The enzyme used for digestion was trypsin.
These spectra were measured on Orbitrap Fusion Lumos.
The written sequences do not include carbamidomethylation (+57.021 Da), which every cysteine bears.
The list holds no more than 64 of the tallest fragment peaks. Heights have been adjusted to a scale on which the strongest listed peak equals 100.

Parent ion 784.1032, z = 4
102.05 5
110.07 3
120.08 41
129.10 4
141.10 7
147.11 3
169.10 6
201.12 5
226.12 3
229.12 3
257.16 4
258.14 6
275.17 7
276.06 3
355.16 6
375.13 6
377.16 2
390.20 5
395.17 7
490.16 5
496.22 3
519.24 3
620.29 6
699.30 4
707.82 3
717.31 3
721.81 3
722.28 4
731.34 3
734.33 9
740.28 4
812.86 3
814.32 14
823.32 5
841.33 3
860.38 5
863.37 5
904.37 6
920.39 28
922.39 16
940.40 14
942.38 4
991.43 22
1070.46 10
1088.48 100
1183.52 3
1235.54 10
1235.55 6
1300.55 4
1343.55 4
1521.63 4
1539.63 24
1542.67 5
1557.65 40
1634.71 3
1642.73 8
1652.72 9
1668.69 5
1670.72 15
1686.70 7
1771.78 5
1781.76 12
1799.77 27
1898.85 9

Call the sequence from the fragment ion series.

Given a precursor m/z of 784.1032 and a charge of 4+, the neutral mass equals 3132.384 Da.

y ladder as read from the C-terminus, with water plus a proton (19.018) as the base:
y1 147.11: +128.09 = K
y2 275.17: +128.06 = Q
y3 390.20: +115.03 = D
y4 519.24: +129.04 = E
y5 620.29: +101.05 = T
y6 734.33: +114.04 = N
y7 863.37: +129.04 = E
y8 920.39: +57.02 = G
y9 991.43: +71.04 = A
y10 1088.48: +97.05 = P
y11 1235.55: +147.07 = F
Subtract the last y ion from the whole peptide (MH+): 1897.84 = a gap that this step does not resolve

Here is the b series, read from the N-terminus and starting from a proton (1.007):
b? 395.17: +394.16 = a gap that this step does not resolve
b? 496.22: +101.05 = T
b? 740.28: +244.06 = a gap that may be D + E (this step gives no order)
b? 841.33: +101.05 = T
b? 940.40: +99.07 = V
b? 1183.52: +243.12 = a gap that may be D + K, or G + W, or R + S (this step gives no order)
b? 1343.55: +160.03 = C(+57.02)
b? 1557.65: +214.10 = a gap that may be D + V (this step gives no order)
b? 1670.72: +113.07 = L/I
b? 1799.77: +129.05 = E
b? 1898.85: +99.08 = V

Sequence with mass gaps: (394.16 Da)T(244.06 Da)TV(243.12 Da)C(214.10 Da)LEVFPAGENTEDQK. L is written for L/I.

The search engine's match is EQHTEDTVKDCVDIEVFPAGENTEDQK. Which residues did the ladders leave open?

The gap of 394.16 is EQH, calculated 394.160.
The gap of 244.06 is ED, calculated 244.070.
The gap of 243.12 is KD, calculated 243.122.
The gap of 214.10 is VD, calculated 214.095.
Peptide mass: 3132.383 Da (calculated).

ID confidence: firm, 99%
Ion assignments: y1 (147.11) | y2 (275.17) | y3 (390.20) | y4 (519.24) | y5 (620.29) | y6 (734.33) | y7 (863.37) | y8 (920.39) | y9 (991.43) | y10 (1088.48) | y11 (1235.55) | b3 (395.17) | b4 (496.22) | b6 (740.28) | b7 (841.33) | b8 (940.40) | b10 (1183.52) | b11 (1343.55) | b12²⁺ (721.81) | b13 (1557.65) | b14 (1670.72) | b15 (1799.77) | b16 (1898.85) | y1-H2O (129.10) | y2-H2O (257.16) | y2-NH3 (258.14) | y6-NH3 (717.31) | y10-H2O (1070.46) | b3-H2O (377.16) | b6-H2O (722.28) | b7-H2O (823.32) | b8-H2O (922.39) | b13-H2O (1539.63) | b14-H2O (1652.72) | b15-H2O (1781.76) | a1 (102.05) | a14 (1642.73) | a15 (1771.78) | int(PA-CO) (141.10) | int(PA) (169.10) | int(TV) (201.12) | int(PAG) (226.12) | int(DI) (229.12) | int(DC) (276.06) | int(PAGE) (355.16) | int(DCV) (375.13) | int(DCVD) (490.16) | H immonium (110.07) | F immonium (120.08)